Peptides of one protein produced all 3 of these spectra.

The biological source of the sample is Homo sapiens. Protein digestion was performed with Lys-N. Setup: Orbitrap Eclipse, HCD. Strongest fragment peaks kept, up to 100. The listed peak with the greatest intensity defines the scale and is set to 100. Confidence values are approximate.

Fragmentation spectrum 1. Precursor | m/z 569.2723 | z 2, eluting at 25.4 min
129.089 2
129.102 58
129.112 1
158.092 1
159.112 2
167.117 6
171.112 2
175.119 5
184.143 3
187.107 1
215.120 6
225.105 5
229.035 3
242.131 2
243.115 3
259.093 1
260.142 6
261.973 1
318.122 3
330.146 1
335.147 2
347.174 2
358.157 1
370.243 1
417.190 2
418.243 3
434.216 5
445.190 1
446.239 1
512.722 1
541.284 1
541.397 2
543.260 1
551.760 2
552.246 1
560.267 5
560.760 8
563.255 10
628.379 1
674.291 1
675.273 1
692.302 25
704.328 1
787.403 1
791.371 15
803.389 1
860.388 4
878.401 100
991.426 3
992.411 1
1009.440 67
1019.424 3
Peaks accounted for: 175.119 -> y1 +R; 335.147 -> y2 +C(cam); 434.216 -> y3 +V; 563.255 -> y4 +E; 692.302 -> y5 +E; 791.371 -> y6 +V; 878.401 -> y7 +S; 1009.440 -> y8 +M; 260.142 -> b2 +KM; 347.174 -> b3 +S; 446.239 -> b4 +V; 704.328 -> b6 +EE; 803.389 -> b7 +V; 158.092 -> y1-NH3; 318.122 -> y2-NH3; 417.190 -> y3-NH3; 674.291 -> y5-H2O; 675.273 -> y5-NH3; 860.388 -> y7-H2O; 991.426 -> y8-H2O; 992.411 -> y8-NH3; 242.131 -> b2-H2O; 243.115 -> b2-NH3; 330.146 -> b3-NH3; 560.267 -> prec-H2O²⁺; 560.760 -> prec-NH3²⁺; 159.112 -> int(SV-CO); 187.107 -> int(SV); 259.093 -> int(EE); 358.157 -> int(VEE); 445.190 -> int(SVEE); 129.112 -> Imm-R
Assignment: KMSVEEVC(cam)R (almost certain)

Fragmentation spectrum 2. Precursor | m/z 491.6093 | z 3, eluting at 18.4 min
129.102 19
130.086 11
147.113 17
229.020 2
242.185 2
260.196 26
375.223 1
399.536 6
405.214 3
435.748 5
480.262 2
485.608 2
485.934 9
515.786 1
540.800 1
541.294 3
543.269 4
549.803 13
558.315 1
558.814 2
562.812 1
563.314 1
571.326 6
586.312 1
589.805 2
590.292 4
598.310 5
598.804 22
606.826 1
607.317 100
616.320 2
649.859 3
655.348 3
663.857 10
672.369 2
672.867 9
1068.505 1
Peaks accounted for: 147.113 -> y1 +K; 260.196 -> y2 +L; 375.223 -> y3 +D; 515.786 -> y8²⁺; 672.867 -> y11²⁺ +GKE; 435.748 -> b7²⁺; 549.803 -> b9²⁺ +LD; 607.317 -> b10²⁺ +D; 663.857 -> b11²⁺ +L; 129.102 -> y1-H2O; 130.086 -> y1-NH3; 242.185 -> y2-H2O; 586.312 -> y5-NH3; 540.800 -> b9-H2O²⁺; 541.294 -> b9-NH3²⁺; 598.310 -> b10-H2O²⁺; 598.804 -> b10-NH3²⁺; 655.348 -> b11-NH3²⁺; 485.608 -> prec-H2O³⁺; 485.934 -> prec-NH3³⁺
Assignment: KGKERRDLDDLK (almost certain)

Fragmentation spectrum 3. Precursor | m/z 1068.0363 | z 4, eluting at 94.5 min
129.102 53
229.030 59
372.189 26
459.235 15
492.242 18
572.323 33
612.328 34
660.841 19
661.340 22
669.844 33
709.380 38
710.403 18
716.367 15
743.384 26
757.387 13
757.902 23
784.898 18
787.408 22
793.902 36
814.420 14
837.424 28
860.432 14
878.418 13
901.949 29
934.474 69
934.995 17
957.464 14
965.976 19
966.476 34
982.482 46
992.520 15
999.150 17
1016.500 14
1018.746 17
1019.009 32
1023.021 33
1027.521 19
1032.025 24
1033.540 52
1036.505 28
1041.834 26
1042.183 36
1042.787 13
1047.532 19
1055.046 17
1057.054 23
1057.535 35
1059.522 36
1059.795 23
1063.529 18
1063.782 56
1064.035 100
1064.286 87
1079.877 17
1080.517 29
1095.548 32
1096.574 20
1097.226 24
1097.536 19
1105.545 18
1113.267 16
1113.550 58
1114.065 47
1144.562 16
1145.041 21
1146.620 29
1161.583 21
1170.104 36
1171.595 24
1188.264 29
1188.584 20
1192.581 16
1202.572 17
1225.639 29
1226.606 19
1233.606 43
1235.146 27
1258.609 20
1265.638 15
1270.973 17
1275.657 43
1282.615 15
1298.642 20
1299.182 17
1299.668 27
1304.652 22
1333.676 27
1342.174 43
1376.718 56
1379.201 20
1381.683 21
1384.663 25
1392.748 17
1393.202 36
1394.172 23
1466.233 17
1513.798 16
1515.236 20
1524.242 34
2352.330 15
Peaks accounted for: 372.189 -> y3 +PQQ; 716.367 -> y6 +RTS; 787.408 -> y7 +A; 934.474 -> y8 +F; 1033.540 -> y9 +V; 1146.620 -> y10 +I; 1275.657 -> y11 +E; 1376.718 -> y12 +T; 1513.798 -> y13 +H; 757.387 -> y13²⁺; 814.420 -> y14²⁺ +N; 934.995 -> y16²⁺ +LQ; 1113.550 -> y19²⁺ +DEI; 1170.104 -> y20²⁺ +I; 1298.642 -> y22²⁺ +EQ; 1342.174 -> y23²⁺ +S; 1466.233 -> y25²⁺ +FT; 1096.574 -> y28³⁺ +LKD; 459.235 -> b4; 572.323 -> b5 +I; 709.380 -> b6 +H; 982.482 -> b9 +GTD; 1095.548 -> b10 +L; 612.328 -> b11²⁺ +K; 669.844 -> b12²⁺ +D; 743.384 -> b13²⁺ +F; 793.902 -> b14²⁺ +T; 837.424 -> b15²⁺ +S; 901.949 -> b16²⁺ +E; 965.976 -> b17²⁺ +Q; 1144.562 -> b20²⁺ +IDE; 1041.834 -> b27³⁺; 1161.583 -> b30³⁺ +IVF; 1270.973 -> b33³⁺ +ART; 1016.500 -> y9-NH3; 1047.532 -> y18-NH3²⁺; 1225.639 -> y21-NH3²⁺; 1333.676 -> y23-NH3²⁺; 1515.236 -> y26-NH3²⁺; 660.841 -> b12-H2O²⁺; 661.340 -> b12-NH3²⁺; 784.898 -> b14-H2O²⁺; 957.464 -> b17-NH3²⁺; 1192.581 -> b21-NH3²⁺; 1063.529 -> prec-H2O⁴⁺; 1063.782 -> prec-NH3⁴⁺; 492.242 -> int(KDFT); 966.476 -> b17²⁺ isotope; 1064.035 -> prec-NH3⁴⁺ isotope; 1064.286 -> prec-NH3⁴⁺ 2nd isotope
Assignment: KAC(cam)VIHGTDLKDFTSEQIDEILQNHTEIVFARTSPQQ (almost certain)

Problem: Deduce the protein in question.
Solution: Sodium/potassium-transporting ATPase subunit alpha-3 (ATP1A3, P13637).

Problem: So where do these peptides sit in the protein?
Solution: KGKERRDLDDLK (15-26), KMSVEEVCR (35-43), KACVIHGTDLKDFTSEQIDEILQNHTEIVFARTSPQQ (651-687).

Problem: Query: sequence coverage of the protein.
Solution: That is 58 of 1013 residues, so 6%.